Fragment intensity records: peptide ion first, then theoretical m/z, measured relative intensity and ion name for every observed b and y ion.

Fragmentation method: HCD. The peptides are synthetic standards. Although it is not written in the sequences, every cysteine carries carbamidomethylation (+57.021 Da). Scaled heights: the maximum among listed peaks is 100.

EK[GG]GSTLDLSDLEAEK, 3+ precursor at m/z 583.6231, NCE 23
(147.113 4) y1+|(276.155 2) y2+|(347.193 7) y3+|(365.690 2) b6++|(372.188 3) b2+
(396.193 9) y7++|(423.204 16) b7++|(452.735 17) y8++|(476.235 10) y4+|(479.746 12) b8++
(510.248 4) y9++|(516.241 2) b4+|(523.262 8) b9++|(566.790 2) y10++|(580.775 4) b10++
(589.319 17) y5+|(617.289 15) b5+|(637.317 1) b11++|(701.838 2) b12++|(704.346 45) y6+
(730.373 13) b6+|(791.378 100) y7+|(801.878 1) b14++|(845.400 61) b7+|(904.462 17) y8+
(958.484 6) b8+|(1019.489 22) y9+|(1160.543 2) b10+

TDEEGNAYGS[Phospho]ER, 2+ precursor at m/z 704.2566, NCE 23
(175.119 16) y1+|(217.082 36) b2+|(304.162 15) y2+|(346.124 49) b3+|(471.160 14) y3+
(475.167 36) b4+|(528.181 76) y4+|(532.189 12) b5+|(596.219 42) y10++|(653.733 16) y11++
(691.245 89) y5+|(717.269 42) b7+|(762.282 67) y6+|(876.325 33) y7+|(880.332 21) b8+
(933.346 100) y8+|(1062.389 33) y9+

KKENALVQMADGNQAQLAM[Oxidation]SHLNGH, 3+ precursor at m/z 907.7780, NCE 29
(129.102 24) b2++|(156.077 100) y1+|(213.098 22) y2+|(257.197 11) b2+|(327.141 19) y3+
(440.225 19) y4+|(456.269 7) b8++|(498.240 10) y9++|(562.269 11) y10++|(571.320 7) b5+
(577.284 18) y5+|(661.817 9) y12++|(664.316 24) y6+|(684.404 21) b6+|(700.354 23) b13++
(747.349 31) y14++|(764.383 32) b14++|(783.472 34) b7+|(799.901 19) b15++|(811.352 29) y7+
(863.931 27) b16++|(882.389 61) y8+|(911.531 15) b8+|(920.473 24) b17++|(995.473 44) y9+
(1113.609 13) b10+|(1123.531 21) y10+|(1194.568 21) y11+|(1228.635 11) b11+

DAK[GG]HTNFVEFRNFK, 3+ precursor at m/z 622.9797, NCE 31
(147.113 27) y1+|(187.071 10) b2+|(294.181 4) y2+|(356.200 19) y5++|(391.183 3) b6++
(408.224 4) y3+|(420.722 9) y6++|(429.209 30) b3+|(464.717 19) b7++|(470.256 9) y7++
(514.251 4) b8++|(543.790 10) y8++|(566.268 13) b4+|(600.812 10) y9++|(651.336 35) y10++
(667.316 5) b5+|(711.394 50) y5+|(719.865 100) y11++|(730.357 6) b11++|(781.359 10) b6+
(787.379 12) b12++|(840.436 89) y6+|(840.934 25) y12++|(860.913 13) b13++|(876.452 4) y13++
(928.427 14) b7+|(939.505 29) y7+|(1027.496 7) b8+|(1086.573 8) y8+|(1156.538 3) b9+
(1200.616 5) y9+|(1301.664 5) y10+

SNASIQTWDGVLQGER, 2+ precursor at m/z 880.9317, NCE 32
(175.119 31) y1+|(202.082 39) b2+|(273.119 33) b3+|(360.151 17) b4+|(361.183 24) y3+
(489.242 13) y4+|(602.326 21) y5+|(701.360 13) y12++|(702.342 21) b7+|(758.416 100) y7+
(873.442 87) y8+|(1059.522 77) y9+|(1160.569 76) y10+|(1288.628 72) y11+|(1401.712 23) y12+
(1488.744 16) y13+

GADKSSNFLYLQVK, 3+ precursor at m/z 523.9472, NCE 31
(129.066 6) b2+|(147.113 11) y1+|(244.093 2) b3+|(246.181 13) y2+|(325.697 9) y5++
(374.240 14) y3+|(382.239 4) y6++|(487.324 40) y4+|(650.387 100) y5+|(660.295 10) b7+
(663.874 4) y11++|(721.388 4) y12++|(763.471 44) y6+|(807.363 40) b8+|(910.540 7) y7+
(920.447 11) b9+

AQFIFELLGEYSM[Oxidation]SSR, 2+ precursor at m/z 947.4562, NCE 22
(175.119 1) y1+|(200.103 6) b2+|(262.151 1) y2+|(347.171 15) b3+|(349.183 6) y3+
(460.255 12) b4+|(496.218 5) y4+|(583.250 13) y5+|(607.324 5) b5+|(736.366 12) b6+
(746.314 19) y6+|(847.908 4) y14++|(849.451 24) b7+|(875.356 16) y7+|(932.378 100) y8+
(962.535 40) b8+|(1019.556 9) b9+|(1045.462 26) y9+|(1148.599 8) b10+|(1158.546 13) y10+
(1287.589 11) y11+|(1311.662 5) b11+|(1434.657 12) y12+|(1547.741 1) y13+

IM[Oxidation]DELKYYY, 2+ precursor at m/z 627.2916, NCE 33
(182.081 100) y1+|(261.127 59) b2+|(345.145 71) y2+|(373.691 1) b6++|(376.154 28) b3+
(455.223 24) b7++|(505.196 85) b4+|(508.208 7) y3+|(536.755 3) b8++|(570.750 5) y8++
(618.280 29) b5+|(636.303 45) y4+|(746.375 13) b6+|(749.387 20) y5+|(878.429 10) y6+
(909.439 37) b7+|(993.456 27) y7+|(1072.502 7) b8+|(1140.492 20) y8+